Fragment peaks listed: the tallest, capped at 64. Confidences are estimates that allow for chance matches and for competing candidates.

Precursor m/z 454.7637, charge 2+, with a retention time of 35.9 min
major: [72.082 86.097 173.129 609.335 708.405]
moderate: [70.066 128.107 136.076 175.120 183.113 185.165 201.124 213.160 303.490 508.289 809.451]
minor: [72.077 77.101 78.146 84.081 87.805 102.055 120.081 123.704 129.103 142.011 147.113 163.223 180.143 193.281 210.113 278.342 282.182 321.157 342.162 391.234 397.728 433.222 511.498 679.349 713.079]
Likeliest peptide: VTVTGIYR, near certain, 99%
Modifications: none; Theoretical neutral mass: 907.5127 Da; Precursor mass error: +0.1 ppm; Share of listed intensity explained: 66%; Cleavages seen: 5 of 7; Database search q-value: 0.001; From protein: DNA replication licensing factor MCM4 (dpa, Q26454); Protein positions: 391-398; Taxon: Drosophila melanogaster; Order not shown by the fragments: G5-Y7
Annotation:
- 175.120: y1
- 508.289: y4
- 609.335: y5
- 708.405: y6
- 809.451: y7
- 201.124: b2
- 321.157: y2-NH3
- 183.113: b2-H2O
- 282.182: b3-H2O
- 173.129: a2
- 72.082: V immonium
- 86.097: L/I immonium
- 136.076: Y immonium

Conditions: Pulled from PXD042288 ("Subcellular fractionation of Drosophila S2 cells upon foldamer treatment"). In terms of species, the sample is from Drosophila melanogaster. Experimental condition: material: cultured cells; medium: Schneider's Drosophila medium; time: 48 h. Proteins were subjected to digestion with trypsin. MS instrument: Q Exactive HF | fragmentation: HCD.